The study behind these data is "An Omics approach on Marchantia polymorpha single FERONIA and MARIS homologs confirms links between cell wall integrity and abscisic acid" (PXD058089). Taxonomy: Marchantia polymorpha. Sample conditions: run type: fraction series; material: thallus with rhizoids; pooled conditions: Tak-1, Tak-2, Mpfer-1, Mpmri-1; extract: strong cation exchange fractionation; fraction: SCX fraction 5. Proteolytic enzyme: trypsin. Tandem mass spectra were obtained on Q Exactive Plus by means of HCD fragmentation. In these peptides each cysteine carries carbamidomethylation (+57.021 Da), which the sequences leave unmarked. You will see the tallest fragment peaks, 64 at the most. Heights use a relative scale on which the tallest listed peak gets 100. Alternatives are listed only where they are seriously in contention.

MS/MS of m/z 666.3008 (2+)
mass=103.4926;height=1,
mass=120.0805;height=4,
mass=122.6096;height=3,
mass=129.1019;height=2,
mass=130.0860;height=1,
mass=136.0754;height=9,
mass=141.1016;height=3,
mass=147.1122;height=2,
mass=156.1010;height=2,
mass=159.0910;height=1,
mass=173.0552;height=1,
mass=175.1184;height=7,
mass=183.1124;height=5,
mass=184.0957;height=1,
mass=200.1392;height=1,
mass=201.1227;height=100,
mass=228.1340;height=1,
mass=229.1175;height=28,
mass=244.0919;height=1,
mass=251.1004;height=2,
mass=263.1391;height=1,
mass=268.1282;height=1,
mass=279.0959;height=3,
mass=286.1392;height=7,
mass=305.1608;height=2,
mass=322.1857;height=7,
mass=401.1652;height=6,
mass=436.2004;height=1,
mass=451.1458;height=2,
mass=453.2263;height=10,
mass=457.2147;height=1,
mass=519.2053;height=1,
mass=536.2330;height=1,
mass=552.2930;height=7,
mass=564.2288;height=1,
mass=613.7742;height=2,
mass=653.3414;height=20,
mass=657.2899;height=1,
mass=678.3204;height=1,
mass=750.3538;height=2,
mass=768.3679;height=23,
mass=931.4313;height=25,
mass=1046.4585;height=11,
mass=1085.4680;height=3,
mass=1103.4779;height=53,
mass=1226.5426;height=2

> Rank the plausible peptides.
DLGDYDTVMFR
Reliability: secure, 99%

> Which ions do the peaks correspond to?
F immonium: 120.0805
Y immonium: 136.0754
internal GD: 173.0552
y1: 175.1184
a2: 201.1227
b2: 229.1175
internal DY-CO: 251.1004
b3-H2O: 268.1282
internal DY: 279.0959
b3: 286.1392
y2-NH3: 305.1608
y2: 322.1857
b4: 401.1652
y3-NH3: 436.2004
internal GDYD: 451.1458
y3: 453.2263
y7-H2O++: 457.2147
a5: 536.2330
y4: 552.2930
b5: 564.2288
y5: 653.3414
parent-H2O++: 657.2899
y6-H2O: 750.3538
y6: 768.3679
y7: 931.4313
y8: 1046.4585
y9-H2O: 1085.4680
y9: 1103.4779

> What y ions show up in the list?
y1, y2, y3, y4, y5, y6, y7, y8 and y9.

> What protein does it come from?
NADH dehydrogenase [ubiquinone] 1 alpha subcomplex subunit 11 (AXG93_3036s1190, A0A176W9C0), residues 33 to 43; the same sequence is also encoded elsewhere (other genes: 1).

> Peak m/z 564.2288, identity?
The ion at m/z 564.2288 is b5, corresponding to the first 5 residues (DLGDY), charge 1+.

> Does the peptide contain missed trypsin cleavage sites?
Missed cleavages: none.